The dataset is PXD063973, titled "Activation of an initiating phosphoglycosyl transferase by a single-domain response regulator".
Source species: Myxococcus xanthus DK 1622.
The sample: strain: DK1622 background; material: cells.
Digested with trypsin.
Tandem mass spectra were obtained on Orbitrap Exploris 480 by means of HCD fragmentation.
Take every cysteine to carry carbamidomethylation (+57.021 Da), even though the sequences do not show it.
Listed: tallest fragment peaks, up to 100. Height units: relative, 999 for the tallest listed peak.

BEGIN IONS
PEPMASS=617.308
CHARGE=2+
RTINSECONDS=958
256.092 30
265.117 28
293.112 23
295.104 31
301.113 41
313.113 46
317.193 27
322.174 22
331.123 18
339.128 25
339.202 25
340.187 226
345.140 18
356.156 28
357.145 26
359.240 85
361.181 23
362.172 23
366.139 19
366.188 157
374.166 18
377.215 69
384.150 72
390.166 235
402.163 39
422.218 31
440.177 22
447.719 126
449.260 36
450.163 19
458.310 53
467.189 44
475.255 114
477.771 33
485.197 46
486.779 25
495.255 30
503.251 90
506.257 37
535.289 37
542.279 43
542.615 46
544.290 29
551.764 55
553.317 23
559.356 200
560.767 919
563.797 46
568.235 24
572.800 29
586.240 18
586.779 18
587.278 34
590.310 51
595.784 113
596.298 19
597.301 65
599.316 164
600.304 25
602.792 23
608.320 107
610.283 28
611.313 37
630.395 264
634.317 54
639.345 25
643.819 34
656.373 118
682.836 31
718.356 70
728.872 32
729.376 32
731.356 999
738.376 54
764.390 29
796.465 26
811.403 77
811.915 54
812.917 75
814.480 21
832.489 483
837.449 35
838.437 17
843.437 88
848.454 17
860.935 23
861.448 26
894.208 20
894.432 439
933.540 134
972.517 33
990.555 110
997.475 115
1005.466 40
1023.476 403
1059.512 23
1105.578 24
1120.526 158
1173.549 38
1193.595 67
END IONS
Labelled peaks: 377.22 [y3 +TTR], 506.26 [y4 +E], 634.32 [y5 +Q], 366.19 [y6^2 +P], 894.43 [y7 +Y], 447.72 [y7^2], 1023.48 [y8 +E], 1120.53 [y9 +P], 560.77 [y9^2], 340.19 [b3 +LPE], 503.25 [b4 +Y], 600.30 [b5 +P], 1005.47 [y8-18], 551.76 [y9-18^2], 322.17 [b3-18], 475.26 [a4], 265.12 [int(EY-28)], 293.11 [int(EY)], 390.17 [int(PEY)]
Candidate peptides:
* LPEYPQETTR, 99%
Calculated mass: 1232.6037 Da
Explained intensity: 38%
Backbone bonds with an ion: 7 of 9
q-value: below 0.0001
Organism: Myxococcus xanthus
Precursor neutral mass: 1232.601 Da
Stretches of unproven order: T8-R10
Another precursor seems to contribute: AGDGTTTATVLAR (2+), giving 301.11 [b4], 359.24 [y3], 402.16 [b5], 458.31 [y4], 559.36 [y5], 630.40 [y6], 832.49 [y8], 933.54 [y9], 990.56 [y10], 1105.58 [y11]